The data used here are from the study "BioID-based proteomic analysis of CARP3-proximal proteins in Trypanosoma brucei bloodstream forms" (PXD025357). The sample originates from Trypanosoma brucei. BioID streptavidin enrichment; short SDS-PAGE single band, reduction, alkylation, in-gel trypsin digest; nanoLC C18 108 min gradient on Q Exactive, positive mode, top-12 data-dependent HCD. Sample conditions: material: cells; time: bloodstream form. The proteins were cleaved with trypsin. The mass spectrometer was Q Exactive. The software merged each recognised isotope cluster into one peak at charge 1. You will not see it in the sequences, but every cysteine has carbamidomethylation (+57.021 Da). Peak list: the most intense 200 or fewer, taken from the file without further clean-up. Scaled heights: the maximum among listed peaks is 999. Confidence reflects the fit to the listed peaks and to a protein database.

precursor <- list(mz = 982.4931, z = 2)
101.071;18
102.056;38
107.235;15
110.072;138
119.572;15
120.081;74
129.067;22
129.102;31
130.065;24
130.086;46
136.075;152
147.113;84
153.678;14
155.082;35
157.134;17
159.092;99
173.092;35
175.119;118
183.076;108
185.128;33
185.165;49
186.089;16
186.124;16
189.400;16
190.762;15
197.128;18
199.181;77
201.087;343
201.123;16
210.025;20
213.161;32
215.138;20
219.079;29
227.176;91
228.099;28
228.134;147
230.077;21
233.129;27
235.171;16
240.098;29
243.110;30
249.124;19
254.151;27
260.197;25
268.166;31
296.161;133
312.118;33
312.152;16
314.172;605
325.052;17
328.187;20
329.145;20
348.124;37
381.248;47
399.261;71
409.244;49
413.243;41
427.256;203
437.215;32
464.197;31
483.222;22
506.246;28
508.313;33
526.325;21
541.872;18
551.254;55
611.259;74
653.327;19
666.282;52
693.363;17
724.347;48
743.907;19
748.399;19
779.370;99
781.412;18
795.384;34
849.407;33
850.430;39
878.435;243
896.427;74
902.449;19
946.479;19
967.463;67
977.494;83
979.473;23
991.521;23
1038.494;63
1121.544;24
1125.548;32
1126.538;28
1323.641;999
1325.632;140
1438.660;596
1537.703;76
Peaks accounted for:
mz,ion
175.119,y1 +R
464.197,y3 +CE
611.259,y4 +F
724.347,y5 +L
795.384,y6 +A
896.427,y7 +T
967.463,y8 +A
1038.494,y9 +A
1125.548,y10 +S
1323.641,y12 +PT
1438.660,y13 +D
201.087,b2 +EA
314.172,b3 +L
427.256,b4 +L
526.325,b5 +V
878.435,y7-H2O
653.327,y12-H2O(2+)
183.076,b2-H2O
296.161,b3-H2O
409.244,b4-H2O
508.313,b5-H2O
102.056,a1
173.092,a2
399.261,a4
157.134,internal AL-CO
185.128,internal AL
185.165,internal LV-CO
199.181,internal LL-CO
213.161,internal LV
227.176,internal LL
328.187,internal LVD
120.081,imm. F
Sequences that fit:
* EALLVDPTSAATALFCER | 0.99
Formula: C85H138N22O29S | Error: -0.2 ppm | Observed mass: 1962.972 Da | Stretches of unproven order: E1-A2, P7-T8, C16-E17